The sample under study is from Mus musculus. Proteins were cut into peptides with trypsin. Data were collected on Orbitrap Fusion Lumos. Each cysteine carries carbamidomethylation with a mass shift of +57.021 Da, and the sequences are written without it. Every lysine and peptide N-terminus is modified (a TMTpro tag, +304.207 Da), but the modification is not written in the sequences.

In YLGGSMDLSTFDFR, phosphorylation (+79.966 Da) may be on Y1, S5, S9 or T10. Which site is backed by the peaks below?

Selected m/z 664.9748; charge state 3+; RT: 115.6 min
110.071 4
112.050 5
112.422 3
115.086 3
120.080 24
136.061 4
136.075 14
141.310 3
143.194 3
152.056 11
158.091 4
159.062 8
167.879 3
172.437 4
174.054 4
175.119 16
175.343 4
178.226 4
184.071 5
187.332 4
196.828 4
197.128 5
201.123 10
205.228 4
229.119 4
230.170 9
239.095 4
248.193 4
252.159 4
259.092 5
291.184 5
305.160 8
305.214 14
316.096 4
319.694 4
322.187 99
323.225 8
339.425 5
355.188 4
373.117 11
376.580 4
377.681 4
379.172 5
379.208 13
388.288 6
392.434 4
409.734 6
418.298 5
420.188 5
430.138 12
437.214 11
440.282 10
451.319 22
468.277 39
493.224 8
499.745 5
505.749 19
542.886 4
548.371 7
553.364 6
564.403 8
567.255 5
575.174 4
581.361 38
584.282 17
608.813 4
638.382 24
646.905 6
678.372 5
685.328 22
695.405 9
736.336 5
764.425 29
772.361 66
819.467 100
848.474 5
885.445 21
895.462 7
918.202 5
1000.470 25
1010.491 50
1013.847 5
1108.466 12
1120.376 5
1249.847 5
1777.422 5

For b1 at 468.277, b2 at 581.361 and b3 at 638.382, S5 gives a match and placement on Y1 gives none. S5 accounts for y6 at 772.361, y7 at 885.445 and y8 at 1000.470, which S9 cannot do. y5 at 685.328, y6 at 772.361 and y8 at 1000.470 can be explained by S5 but not by T10. The site is S5: YLGGS(+79.97)MDLSTFDFR.

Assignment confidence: 99%
Ion assignments: y1 = 175.119 | y2 = 322.187 | y3 = 437.214 | y4 = 584.282 | y5 = 685.328 | y6 = 772.361 | y7 = 885.445 | y8 = 1000.470 | b1 = 468.277 | b2 = 581.361 | b3 = 638.382 | b4 = 695.405 | b7 = 1108.466 | y1-NH3 = 158.091 | y2-NH3 = 305.160 | y3-NH3 = 420.188 | y4-NH3 = 567.255 | y6-H2O^2 = 377.681 | b5-H3PO4 = 764.425 | b6-H3PO4 = 895.462 | b7-H3PO4 = 1010.491 | a1 = 440.282 | a2 = 553.364 | int(LS) = 201.123 | int(DL) = 229.119 | imm F = 120.080 | imm Y = 136.075 | whole tag = 305.214